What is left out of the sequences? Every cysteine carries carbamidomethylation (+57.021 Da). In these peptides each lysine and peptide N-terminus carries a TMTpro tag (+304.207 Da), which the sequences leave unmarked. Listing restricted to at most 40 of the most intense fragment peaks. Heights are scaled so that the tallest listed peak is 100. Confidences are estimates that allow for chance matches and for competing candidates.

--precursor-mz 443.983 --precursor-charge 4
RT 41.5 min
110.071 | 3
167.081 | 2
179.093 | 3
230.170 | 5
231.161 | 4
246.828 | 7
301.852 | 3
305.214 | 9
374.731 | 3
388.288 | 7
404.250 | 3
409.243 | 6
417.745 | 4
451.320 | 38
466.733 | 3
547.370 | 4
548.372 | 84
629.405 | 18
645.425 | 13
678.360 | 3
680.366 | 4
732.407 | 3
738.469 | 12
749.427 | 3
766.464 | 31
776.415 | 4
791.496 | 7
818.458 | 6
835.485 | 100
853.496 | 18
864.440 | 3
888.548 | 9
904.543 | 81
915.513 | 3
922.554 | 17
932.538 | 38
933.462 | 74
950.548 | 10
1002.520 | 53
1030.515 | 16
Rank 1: RVS(ph)HS(ph)PPPK
Confidence: firm, 99%
Other possibilities: nothing close
Molecular formula: C60[13C]14H125N17[15N]4O24P2; Calculated monoisotopic mass: 1771.9033 Da; Bond coverage: 5 of 8; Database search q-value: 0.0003; Protein match: Serine/arginine repetitive matrix protein 1 (Srrm1, Q52KI8); Position in protein: 653-661; Protein's organism: Mus musculus; Residues whose order the peaks leave open: V2-H4, S5-P6
Fragment assignments: {"imm H": 110.071, "b1++": 231.161, "intact tag": 305.214, "y1": 451.320, "y2": 548.372, "b3-H3PO4": 629.405, "y3": 645.425, "b4-H3PO4": 766.464, "b4": 864.440, "b5-H3PO4": 933.462, "b6-H3PO4": 1030.515}

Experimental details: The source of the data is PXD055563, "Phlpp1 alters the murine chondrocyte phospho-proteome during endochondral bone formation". The biological material was derived from Mus musculus. The sample: material: chondrocytes; extract: phosphopeptide enriched (Fe-NTA); fraction: 06. The sample was digested using trypsin. Mass spectrometer used: Orbitrap Fusion Lumos.